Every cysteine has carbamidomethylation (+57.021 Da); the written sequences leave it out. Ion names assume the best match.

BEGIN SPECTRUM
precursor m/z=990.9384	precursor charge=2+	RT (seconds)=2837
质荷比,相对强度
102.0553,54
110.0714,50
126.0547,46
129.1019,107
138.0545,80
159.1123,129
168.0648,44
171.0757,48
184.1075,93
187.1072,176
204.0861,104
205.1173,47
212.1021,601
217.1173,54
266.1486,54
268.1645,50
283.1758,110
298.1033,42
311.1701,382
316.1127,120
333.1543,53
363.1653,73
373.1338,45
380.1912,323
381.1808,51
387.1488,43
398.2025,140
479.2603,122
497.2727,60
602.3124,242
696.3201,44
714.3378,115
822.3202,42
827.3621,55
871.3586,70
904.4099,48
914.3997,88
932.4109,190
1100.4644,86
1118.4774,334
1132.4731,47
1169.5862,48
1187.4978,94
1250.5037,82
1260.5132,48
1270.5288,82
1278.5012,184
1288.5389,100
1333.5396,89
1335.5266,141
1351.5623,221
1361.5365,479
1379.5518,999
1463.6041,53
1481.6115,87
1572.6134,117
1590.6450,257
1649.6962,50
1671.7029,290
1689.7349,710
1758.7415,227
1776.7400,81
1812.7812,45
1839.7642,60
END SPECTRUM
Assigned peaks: 1379.5518 -> b12; 212.1021 -> internal PN; 1361.5365 -> b12-18; 311.1701 -> internal PNV; 1118.4774 -> b10; 1671.7029 -> b15-18; 1590.6450 -> b14; 602.3124 -> y6; 1758.7415 -> b16-18; 1351.5623 -> a12; 932.4109 -> b8; 1278.5012 -> b11; 187.1072 -> y2-18; 398.2025 -> internal PNVS; 316.1127 -> b3; 714.3378 -> b6; 184.1075 -> internal PN-28; 914.3997 -> b8-18; 1100.4644 -> b10-18; 1250.5037 -> y12-17; 1776.7400 -> b16; 497.2727 -> internal PNVSV; 827.3621 -> b7-18; 102.0553 -> a1; 904.4099 -> a8; 205.1173 -> y2; 298.1033 -> b3-18
Assignment: EGEEIRMSGECTPNVSVS, confident
Precursor error: +2.9 ppm
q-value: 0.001
Source protein: Keratin, type II cytoskeletal 1 (Krt1, P04104)
Protein positions: 495-512
Species: Mus musculus

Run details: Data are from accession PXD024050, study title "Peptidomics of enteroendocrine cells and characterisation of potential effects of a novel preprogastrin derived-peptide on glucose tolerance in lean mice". This sample is of Mus musculus origin. Keep in mind that nobody digested this sample with a protease before measuring it. The measurements were made on Q Exactive.